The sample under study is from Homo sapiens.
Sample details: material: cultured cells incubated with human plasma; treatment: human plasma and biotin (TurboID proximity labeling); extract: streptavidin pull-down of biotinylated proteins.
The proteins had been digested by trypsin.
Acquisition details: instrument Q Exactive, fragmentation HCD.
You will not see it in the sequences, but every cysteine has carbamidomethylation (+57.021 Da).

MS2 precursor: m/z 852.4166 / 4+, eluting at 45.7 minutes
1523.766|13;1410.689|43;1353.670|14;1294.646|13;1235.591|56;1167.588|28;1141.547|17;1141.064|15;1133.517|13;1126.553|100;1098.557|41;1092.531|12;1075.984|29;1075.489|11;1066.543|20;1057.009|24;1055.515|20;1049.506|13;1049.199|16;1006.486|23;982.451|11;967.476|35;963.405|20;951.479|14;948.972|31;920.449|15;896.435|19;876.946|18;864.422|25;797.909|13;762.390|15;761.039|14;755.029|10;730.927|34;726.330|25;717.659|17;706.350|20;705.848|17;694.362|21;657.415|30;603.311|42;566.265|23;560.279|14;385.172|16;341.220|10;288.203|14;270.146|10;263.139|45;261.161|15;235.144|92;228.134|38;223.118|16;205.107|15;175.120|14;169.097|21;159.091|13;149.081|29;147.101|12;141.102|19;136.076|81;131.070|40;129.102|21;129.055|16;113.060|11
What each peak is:
b10 1126.55
a2 235.14
Y immonium 136.08
b2 263.14
y11 1410.69
a10 1098.56
y7 967.48
y17 2+ 948.97
y9 1167.59
y19 2+ 1057.01
y4 566.27
y18 2+ 1006.49
y5 694.36
int AP 169.10
b9 1055.52
y11 2+ iso1 706.35
y8 1066.54
int AP-CO 141.10
y6 896.44
y15 2+ 876.95
y11 2+ 705.85
int PATD 385.17
y21 2+ 1141.06
y12 2+ 762.39
y10 1353.67
y1 175.12
y21 3+ 761.04
y13 2+ 797.91
b12 1294.65
W immonium 159.09
y12 1523.77
y8-NH3 1049.51
y20 2+ 1092.53
int PAT 270.15
Peptide call: YVLTGRYDSAPATDGSGTALGWTVAW(ox)KNNYR [good, 90%]
PTMs: oxidation on W26
Monoisotopic mass: 3405.6378 Da
Intensity explained: 59%
Backbone bonds with an ion: 19 of 30
Source protein: Streptavidin (P22629)
Position in protein: 78-108
Protein's organism: Streptomyces avidinii
Stretches of unproven order: Y1-V2, L3-S9, G15-S16, G17-T18, N28-Y30